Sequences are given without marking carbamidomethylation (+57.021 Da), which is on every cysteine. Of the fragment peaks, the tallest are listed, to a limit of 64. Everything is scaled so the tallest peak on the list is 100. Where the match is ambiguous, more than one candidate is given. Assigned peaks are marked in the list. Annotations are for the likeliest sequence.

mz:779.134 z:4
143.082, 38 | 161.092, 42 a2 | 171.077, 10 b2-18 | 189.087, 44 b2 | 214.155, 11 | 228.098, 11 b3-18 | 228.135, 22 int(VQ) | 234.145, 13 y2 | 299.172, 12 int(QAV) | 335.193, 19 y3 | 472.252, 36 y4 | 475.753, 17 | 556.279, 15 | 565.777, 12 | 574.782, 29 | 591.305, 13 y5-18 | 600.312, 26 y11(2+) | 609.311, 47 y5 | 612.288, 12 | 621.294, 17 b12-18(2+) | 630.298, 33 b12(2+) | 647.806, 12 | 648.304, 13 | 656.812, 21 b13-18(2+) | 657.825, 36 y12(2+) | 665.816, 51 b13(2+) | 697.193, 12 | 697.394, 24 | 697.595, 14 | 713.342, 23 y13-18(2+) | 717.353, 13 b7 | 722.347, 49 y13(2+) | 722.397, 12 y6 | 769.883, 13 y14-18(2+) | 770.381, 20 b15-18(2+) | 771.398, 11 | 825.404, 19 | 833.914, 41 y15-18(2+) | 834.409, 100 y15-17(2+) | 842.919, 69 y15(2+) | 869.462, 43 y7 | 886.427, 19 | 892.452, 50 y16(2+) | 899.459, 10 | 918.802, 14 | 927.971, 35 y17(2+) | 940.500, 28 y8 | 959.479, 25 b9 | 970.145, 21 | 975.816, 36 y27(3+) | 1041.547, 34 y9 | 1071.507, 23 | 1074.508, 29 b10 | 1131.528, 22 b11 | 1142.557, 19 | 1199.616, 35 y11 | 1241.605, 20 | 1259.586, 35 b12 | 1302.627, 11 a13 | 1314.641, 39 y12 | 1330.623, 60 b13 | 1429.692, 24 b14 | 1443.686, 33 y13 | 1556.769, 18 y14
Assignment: STGDSLRLEDGQAVQLEDGTTAFIHHTSK, very strong, 99%
Modifications: none | Chemical formula: C131H209N39O49 | Theoretical neutral mass: 3112.5061 Da | Intensity explained: 79% | Backbone bonds with an ion: 20 of 28 | Neutral mass: 3112.507 Da

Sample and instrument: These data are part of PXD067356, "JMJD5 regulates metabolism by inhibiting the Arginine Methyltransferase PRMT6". Species in the dataset: Homo sapiens and Mus musculus. PAC digest on HILIC beads (KingFisher) with trypsin; nanoLC on 25 cm Aurora C18 column, 70 min gradient; Orbitrap Fusion Lumos, DIA mode (45 windows). Conditions of this sample: genotype: JMJD5 wild type. The enzyme used for digestion was trypsin. Spectra were recorded on Orbitrap Fusion Lumos using HCD fragmentation.